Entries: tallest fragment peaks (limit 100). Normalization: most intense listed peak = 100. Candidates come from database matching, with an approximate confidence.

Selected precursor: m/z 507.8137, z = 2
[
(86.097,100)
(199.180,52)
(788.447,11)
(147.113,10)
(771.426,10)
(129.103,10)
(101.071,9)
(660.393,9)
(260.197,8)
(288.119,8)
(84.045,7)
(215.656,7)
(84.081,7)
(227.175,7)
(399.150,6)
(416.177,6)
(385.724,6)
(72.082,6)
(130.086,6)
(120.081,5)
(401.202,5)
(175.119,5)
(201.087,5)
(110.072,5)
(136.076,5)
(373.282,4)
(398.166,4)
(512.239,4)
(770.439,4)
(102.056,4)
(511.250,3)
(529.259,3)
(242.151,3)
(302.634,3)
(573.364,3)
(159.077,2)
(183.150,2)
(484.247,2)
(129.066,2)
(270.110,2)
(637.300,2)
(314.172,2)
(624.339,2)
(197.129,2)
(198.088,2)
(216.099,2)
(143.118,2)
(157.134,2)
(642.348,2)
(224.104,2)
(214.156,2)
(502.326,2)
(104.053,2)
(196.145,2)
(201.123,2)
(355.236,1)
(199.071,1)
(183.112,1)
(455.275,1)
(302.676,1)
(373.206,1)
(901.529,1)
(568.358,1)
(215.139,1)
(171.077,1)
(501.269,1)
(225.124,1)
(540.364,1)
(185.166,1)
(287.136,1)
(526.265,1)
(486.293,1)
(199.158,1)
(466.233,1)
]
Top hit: LIQSAEILK
ID confidence: high
Formula: C46H83N11O14
Calculated monoisotopic mass: 1013.6121 Da
Mass error: +0.7 ppm
Intensity explained: 77%
Bond coverage: 8 of 8
Observed mass: 1013.613 Da
Order taken from the database: none
Peaks accounted for:
ion	m/z
y1	147.11
y2	260.20
y3	373.28
y4	502.33
y5	573.36
y6	660.39
y7	788.45
y8	901.53
b2	227.18
b3	355.24
b6	642.35
y1-H2O	129.10
y1-NH3	130.09
y7-H2O	770.44
y7-NH3	771.43
y7-H2O++	385.72
b6-H2O	624.34
a2	199.18
internal-SA	159.08
internal-QS-H2O	198.09
internal-AE	201.09
internal-IQ-CO	214.16
internal-QS	216.10
internal-IQ	242.15
internal-SAE-H2O	270.11
internal-QSA	287.14
internal-SAE	288.12
internal-AEI	314.17
internal-SAEI	401.20
internal-QSAE	416.18
E-H2O immonium	84.05
K-NH3 immonium	84.08
L/I immonium	86.10
Q immonium	101.07
E immonium	102.06

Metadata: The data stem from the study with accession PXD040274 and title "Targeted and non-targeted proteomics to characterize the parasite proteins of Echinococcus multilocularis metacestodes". The specimen is from Echinococcus multilocularis. Sample conditions: material: metacestode vesicle tissue; method: nanoLC C18, Q Exactive, data-dependent label-free. Proteins were subjected to digestion with trypsin. The experiment used HCD for fragmentation.